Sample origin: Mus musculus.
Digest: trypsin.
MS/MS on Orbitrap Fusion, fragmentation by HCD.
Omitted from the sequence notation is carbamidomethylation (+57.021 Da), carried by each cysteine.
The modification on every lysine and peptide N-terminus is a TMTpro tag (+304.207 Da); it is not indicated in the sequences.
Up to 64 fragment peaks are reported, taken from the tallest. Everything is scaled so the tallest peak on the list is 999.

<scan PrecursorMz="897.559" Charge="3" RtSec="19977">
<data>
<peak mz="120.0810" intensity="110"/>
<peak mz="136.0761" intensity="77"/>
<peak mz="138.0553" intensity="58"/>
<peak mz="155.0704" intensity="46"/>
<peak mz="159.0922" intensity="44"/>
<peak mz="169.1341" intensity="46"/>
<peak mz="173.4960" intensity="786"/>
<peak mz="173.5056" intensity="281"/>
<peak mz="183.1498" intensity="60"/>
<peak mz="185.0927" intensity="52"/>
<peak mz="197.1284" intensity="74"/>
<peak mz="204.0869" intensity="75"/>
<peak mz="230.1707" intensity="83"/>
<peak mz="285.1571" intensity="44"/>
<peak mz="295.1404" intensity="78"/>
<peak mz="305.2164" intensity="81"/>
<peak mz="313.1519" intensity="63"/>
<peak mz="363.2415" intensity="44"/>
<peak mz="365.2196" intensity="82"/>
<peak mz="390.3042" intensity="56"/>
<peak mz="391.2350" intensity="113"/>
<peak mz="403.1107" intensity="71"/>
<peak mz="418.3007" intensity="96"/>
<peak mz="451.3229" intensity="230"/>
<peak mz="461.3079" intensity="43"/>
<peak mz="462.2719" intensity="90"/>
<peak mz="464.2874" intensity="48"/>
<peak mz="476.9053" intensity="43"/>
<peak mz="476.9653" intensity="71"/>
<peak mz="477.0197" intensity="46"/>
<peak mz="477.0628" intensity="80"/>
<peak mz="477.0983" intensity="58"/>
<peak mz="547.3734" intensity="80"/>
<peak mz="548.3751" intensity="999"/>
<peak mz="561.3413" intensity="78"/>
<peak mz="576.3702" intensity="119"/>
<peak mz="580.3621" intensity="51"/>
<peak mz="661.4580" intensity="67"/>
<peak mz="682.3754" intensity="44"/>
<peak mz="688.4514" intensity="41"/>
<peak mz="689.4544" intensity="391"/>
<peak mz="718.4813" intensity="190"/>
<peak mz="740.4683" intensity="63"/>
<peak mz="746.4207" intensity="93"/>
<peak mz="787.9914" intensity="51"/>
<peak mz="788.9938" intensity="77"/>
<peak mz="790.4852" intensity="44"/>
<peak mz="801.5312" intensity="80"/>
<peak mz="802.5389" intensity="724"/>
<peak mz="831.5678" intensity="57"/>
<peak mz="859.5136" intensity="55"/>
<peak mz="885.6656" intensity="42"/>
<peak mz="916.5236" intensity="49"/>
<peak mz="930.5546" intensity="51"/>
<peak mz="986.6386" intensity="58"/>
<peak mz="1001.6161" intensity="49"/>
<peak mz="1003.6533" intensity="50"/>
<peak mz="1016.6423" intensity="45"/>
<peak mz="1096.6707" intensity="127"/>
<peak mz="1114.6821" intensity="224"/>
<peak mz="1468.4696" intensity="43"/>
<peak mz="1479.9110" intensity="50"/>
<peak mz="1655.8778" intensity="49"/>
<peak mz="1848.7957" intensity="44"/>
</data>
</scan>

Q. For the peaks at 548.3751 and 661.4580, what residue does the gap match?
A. Measured gap 113.0829 versus residue mass 113.0841: a match to leucine or isoleucine (L/I).

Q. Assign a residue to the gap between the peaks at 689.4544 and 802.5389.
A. Gap 113.0845: leucine or isoleucine (L/I), residue mass 113.0841.

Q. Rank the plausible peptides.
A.
  LSALLPSQPPPVAVNALGLPK, 99%

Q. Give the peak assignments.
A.
* 169.1341 = int PV-CO
* 185.0927 = int PS
* 197.1284 = int PV
* 285.1571 = int AVN
* 295.1404 = int PSQ-H2O
* 305.2164 = cleaved tag
* 313.1519 = int PSQ
* 365.2196 = int PPVA
* 390.3042 = a1
* 391.2350 = int PPPV
* 418.3007 = b1
* 451.3229 = y1
* 462.2719 = int PPPVA
* 464.2874 = int PPVAV
* 548.3751 = y2
* 561.3413 = int PPPVAV
* 576.3702 = b3
* 661.4580 = y3
* 689.4544 = b4
* 718.4813 = y4
* 740.4683 = y12²⁺
* 788.9938 = y13²⁺
* 802.5389 = b5
* 831.5678 = y5
* 1001.6161 = y17²⁺
* 1016.6423 = y7
* 1096.6707 = b8-H2O
* 1114.6821 = b8

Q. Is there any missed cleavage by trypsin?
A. Missed sites: 0.

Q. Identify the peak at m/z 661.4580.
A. m/z 661.4580 represents y3, namely the last 3 residues (LPK), charge 1+.

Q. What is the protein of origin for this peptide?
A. Palladin (Palld, Q9ET54), residues 862 to 882.

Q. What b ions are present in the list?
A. b1, b3, b4, b5 and b8.